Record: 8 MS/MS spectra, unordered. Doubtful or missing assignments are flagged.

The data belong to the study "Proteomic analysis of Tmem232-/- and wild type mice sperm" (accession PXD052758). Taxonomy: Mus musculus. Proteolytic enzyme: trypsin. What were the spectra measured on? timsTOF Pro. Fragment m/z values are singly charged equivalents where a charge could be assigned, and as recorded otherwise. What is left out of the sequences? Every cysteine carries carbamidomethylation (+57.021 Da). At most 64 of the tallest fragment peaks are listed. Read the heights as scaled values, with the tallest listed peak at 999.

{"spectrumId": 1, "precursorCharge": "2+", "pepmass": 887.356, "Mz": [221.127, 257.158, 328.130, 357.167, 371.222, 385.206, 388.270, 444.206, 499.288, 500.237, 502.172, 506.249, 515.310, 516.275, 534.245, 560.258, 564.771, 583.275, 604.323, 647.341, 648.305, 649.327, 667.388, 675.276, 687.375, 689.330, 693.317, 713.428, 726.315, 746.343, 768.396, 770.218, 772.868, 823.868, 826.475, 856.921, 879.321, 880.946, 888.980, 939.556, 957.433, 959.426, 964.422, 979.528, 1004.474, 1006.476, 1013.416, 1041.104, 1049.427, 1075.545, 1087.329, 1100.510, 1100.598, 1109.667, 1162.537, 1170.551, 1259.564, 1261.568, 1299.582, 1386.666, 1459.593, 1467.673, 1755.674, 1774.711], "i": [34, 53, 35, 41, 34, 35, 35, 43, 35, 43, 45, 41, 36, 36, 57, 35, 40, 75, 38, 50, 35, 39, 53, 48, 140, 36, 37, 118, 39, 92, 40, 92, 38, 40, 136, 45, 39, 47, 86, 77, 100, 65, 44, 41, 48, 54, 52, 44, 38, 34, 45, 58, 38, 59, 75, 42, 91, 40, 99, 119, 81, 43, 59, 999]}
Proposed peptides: unknown

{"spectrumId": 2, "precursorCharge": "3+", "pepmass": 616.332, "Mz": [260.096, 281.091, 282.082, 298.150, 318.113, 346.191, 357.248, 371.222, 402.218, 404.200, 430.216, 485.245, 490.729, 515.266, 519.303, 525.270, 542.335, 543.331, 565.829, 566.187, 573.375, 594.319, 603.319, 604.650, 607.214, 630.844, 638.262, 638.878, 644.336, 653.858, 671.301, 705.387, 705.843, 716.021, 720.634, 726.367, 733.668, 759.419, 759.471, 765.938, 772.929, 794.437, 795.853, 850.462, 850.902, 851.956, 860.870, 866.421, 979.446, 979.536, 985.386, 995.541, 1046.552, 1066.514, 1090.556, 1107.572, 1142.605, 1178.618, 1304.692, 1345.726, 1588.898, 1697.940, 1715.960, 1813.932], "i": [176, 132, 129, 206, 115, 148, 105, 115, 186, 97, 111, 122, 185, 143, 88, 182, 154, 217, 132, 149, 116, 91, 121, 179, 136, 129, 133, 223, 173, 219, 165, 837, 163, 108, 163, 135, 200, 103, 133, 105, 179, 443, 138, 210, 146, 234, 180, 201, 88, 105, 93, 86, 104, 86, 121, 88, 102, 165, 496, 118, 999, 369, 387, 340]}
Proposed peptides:
- MQGLLKPTCLYGQLPK - firm
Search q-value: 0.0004
Cleavage: one end was not made by the enzyme
Order not fixed by the main ion series: K6-C9, G12-Q13, L14-K16
Peak labels: 357.248 [y3], 402.218 [a4], 430.216 [b4], 515.266 [b9++], 542.335 [y5], 644.336 [b11-H2O++], 705.387 [y6], 765.938 [y13++], 794.437 [y14++], 1142.605 [b10], 1304.692 [y11], 1697.940 [y15-H2O], 1715.960 [y15]

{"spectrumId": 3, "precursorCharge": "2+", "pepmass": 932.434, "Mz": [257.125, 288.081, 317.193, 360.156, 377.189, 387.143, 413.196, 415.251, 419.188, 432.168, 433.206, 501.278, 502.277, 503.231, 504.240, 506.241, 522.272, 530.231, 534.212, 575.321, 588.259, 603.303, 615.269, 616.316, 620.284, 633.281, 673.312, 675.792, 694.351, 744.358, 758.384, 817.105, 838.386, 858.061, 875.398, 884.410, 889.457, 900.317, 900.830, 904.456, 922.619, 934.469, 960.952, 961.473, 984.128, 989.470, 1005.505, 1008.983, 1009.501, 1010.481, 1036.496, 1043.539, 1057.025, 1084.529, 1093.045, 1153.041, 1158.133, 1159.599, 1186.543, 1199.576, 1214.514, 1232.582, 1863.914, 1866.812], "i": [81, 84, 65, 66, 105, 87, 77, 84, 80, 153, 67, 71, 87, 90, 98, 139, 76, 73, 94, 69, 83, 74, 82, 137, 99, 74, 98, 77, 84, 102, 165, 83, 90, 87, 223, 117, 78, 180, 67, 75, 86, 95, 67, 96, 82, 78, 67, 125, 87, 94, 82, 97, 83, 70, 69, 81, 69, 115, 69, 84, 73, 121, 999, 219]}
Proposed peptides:
- DDGVFVQEVMQN(deam)SPAAR - fair
- DDGVFVQEVMQ(deam)NSPAAR - speculative
Peak labels under the best match: 288.081 [b3], 317.193 [y3], 387.143 [b4], 501.278 [y5], 534.212 [b5], 615.269 [b6-H2O], 616.316 [y6], 633.281 [b6], 744.358 [y7], 875.398 [y8], 989.470 [b9]

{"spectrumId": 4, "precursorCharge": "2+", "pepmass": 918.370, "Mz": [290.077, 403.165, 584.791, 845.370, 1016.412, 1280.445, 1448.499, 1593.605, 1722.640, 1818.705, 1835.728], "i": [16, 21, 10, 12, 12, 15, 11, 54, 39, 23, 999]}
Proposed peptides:
- IECESAETTEDCIEK plus a sodium ion in place of a proton (+21.982 Da), site not determined - tentative
Peak labels: 403.165 [b3], 1593.605 [y13], 1722.640 [y14], 1835.728 [p]

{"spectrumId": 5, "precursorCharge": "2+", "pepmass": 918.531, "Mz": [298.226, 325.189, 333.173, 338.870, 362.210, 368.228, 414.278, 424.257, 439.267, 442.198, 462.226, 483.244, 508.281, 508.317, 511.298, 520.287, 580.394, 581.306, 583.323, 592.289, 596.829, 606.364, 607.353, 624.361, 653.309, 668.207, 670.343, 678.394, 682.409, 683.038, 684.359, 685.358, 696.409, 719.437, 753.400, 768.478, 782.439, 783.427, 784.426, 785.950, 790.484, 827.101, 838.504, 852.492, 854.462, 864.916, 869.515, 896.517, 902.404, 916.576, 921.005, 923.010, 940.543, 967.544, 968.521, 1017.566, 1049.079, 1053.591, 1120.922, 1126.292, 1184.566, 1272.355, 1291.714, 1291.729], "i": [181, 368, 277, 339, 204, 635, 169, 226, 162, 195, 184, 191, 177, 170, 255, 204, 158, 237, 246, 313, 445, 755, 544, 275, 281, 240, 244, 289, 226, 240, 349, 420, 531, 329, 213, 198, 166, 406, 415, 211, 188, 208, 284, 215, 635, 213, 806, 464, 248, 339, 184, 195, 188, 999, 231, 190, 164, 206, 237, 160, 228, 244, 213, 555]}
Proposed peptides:
- LLAEQEVLAPQVVLSLGG - good
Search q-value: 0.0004
Cleavage: one end was not made by the enzyme
Order not fixed by the main ion series: L1-E6, P10-V12, V13-L14, S15-G18
Peak labels: 325.189 [internal PQV], 333.173 [y4], 424.257 [internal PQVV], 684.359 [b6], 783.427 [b7], 852.492 [y9-NH3], 869.515 [y9], 896.517 [b8], 940.543 [y10], 967.544 [b9], 1291.729 [b12]

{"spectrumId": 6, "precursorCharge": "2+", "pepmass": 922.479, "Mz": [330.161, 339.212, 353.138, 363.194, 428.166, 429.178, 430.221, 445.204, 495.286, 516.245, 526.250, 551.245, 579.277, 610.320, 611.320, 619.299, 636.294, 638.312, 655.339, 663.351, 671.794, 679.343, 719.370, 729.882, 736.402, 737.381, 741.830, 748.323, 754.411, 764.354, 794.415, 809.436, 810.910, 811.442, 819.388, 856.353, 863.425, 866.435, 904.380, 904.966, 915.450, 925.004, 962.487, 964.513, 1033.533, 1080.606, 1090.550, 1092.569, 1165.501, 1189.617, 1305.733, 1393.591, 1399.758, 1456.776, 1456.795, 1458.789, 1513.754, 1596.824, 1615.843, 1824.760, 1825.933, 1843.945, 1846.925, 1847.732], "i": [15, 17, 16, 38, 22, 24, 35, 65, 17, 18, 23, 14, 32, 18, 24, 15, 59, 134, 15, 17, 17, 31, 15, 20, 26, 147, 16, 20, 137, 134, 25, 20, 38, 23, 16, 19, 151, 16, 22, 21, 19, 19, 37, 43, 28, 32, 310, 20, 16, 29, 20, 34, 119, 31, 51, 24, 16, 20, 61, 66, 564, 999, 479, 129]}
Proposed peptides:
- QTSAGPLVGAVVQGTN(deam)STR - good
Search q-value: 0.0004
Order not fixed by the main ion series: Q1-A4, P6-L7, T15-N16, S17-R19
Peak labels: 363.194 [y3], 445.204 [b5], 579.277 [y5], 636.294 [y6], 638.312 [b7-NH3], 655.339 [b7], 736.402 [b8-H2O], 737.381 [b8-NH3], 754.411 [b8], 764.354 [y7], 794.415 [b9-NH3], 811.442 [b9], 863.425 [y8], 962.487 [y9], 964.513 [b11-NH3], 1033.533 [y10], 1080.606 [b12], 1090.550 [y11], 1189.617 [y12], 1399.758 [y14], 1456.776 [y15], 1596.824 [y17-H2O], 1843.945 [p]

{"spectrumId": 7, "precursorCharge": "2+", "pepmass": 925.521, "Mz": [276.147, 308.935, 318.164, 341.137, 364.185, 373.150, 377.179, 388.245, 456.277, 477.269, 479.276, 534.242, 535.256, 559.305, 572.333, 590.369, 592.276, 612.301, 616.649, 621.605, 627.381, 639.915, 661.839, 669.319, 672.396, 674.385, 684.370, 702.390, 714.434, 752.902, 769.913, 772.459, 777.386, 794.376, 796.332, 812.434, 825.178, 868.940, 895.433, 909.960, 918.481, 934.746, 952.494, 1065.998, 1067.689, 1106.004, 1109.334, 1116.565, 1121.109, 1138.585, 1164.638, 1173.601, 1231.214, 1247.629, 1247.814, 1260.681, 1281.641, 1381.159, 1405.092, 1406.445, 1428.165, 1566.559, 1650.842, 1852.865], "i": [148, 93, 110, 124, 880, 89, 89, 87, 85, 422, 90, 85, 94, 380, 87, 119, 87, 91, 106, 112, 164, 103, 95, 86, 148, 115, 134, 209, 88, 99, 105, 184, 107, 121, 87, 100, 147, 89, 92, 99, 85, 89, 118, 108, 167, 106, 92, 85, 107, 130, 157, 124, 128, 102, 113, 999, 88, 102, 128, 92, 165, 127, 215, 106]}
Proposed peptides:
- SYLLIPAASYVLPEVSK - good
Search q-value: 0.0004
Cleavage: one end was not made by the enzyme
Order not fixed by the main ion series: S1-L3, P6-V11, P13-K17
Peak labels: 364.185 [b3], 477.269 [b4], 559.305 [y5], 572.333 [b5-H2O], 672.396 [y6], 1260.681 [y12]

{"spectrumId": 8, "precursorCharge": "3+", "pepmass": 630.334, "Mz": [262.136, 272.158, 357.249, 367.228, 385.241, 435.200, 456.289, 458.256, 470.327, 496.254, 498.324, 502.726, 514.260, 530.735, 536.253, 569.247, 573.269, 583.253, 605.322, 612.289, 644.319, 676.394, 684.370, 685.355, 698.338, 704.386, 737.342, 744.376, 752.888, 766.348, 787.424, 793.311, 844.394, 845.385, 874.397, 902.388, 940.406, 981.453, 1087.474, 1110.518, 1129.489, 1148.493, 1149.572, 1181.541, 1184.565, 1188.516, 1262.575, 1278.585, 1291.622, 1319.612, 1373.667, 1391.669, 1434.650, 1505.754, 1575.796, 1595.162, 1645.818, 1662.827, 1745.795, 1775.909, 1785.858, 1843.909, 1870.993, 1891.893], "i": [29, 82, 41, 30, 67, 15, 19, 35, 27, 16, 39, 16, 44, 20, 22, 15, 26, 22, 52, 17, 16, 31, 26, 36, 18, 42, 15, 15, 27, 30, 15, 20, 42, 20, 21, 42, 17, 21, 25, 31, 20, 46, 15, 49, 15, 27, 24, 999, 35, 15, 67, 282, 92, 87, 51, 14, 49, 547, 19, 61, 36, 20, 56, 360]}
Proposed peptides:
- LLSALLPAEHCGIHTGSL - firm
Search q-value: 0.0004
Cleavage: one end was not made by the enzyme
Order not fixed by the main ion series: G12-I13, H14-L18
Peak labels: 272.158 [internal LSA], 357.249 [a4], 367.228 [b4-H2O], 385.241 [b4], 435.200 [internal PAEH], 496.254 [y5-H2O], 498.324 [b5], 514.260 [y5], 684.370 [y7], 752.888 [y14++], 844.394 [y8], 981.453 [y9], 1110.518 [y10], 1181.541 [y11], 1278.585 [y12], 1373.667 [y13-H2O], 1391.669 [y13], 1575.796 [y15], 1662.827 [y16], 1775.909 [y17]